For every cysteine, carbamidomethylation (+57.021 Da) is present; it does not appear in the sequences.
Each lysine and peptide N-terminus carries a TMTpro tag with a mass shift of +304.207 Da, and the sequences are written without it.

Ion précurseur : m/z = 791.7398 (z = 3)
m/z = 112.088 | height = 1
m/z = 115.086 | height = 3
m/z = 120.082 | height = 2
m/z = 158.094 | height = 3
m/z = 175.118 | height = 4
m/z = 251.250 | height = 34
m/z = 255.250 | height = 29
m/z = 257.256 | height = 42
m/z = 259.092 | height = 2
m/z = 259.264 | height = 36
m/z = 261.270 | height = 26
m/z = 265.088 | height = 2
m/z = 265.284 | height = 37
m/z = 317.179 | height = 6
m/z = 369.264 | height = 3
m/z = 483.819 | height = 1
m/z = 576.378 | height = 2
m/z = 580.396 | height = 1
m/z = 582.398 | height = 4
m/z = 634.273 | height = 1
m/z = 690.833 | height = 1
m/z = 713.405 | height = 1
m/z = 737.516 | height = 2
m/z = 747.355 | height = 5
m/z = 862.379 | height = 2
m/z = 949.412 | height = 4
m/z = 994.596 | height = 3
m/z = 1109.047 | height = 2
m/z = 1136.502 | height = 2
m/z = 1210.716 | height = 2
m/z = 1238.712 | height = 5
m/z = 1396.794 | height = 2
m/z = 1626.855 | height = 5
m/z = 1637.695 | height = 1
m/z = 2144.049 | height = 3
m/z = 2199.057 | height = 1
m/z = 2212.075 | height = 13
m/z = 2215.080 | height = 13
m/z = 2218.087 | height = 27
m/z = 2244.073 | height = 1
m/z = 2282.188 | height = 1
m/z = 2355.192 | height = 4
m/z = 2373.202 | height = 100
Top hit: KPCPFWSDINQCGR
Probability: 0.90
Modifications: only the fixed ones | Monoisotopic mass: 2372.2015 Da | Cleavages seen: 8 of 13 | Protein: ERO1-like protein alpha (Ero1a, A0A8C2LW91) | Protein positions: 83-96 | Taxon: Cricetulus griseus | Observed mass: 2372.198 Da | Residues whose order the peaks leave open: P2-C3, P4-F5, N10-G13
Peak annotations:
prec+	2373.202
b5+	1238.712
y6+	747.355
b8+	1626.855
y8+	949.412
y1+	175.118
b3+	994.596
y1-NH3+	158.094
b1++	369.264
a5+	1210.716
b1+	737.516
y7+	862.379
immonium F	120.082
y5+	634.273
immonium R-NH3	112.088

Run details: Taxon: Cricetulus griseus. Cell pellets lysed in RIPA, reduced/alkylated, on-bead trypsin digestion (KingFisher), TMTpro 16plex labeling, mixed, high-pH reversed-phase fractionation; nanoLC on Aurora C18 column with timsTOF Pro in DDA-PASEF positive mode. Sample details: run type: fraction series; strain: CHO-K1 GS; material: cells; extract: tryptic peptides, high pH reversed-phase fraction; fraction: fraction 4. Proteins were subjected to digestion with trypsin. MS used: timsTOF Pro.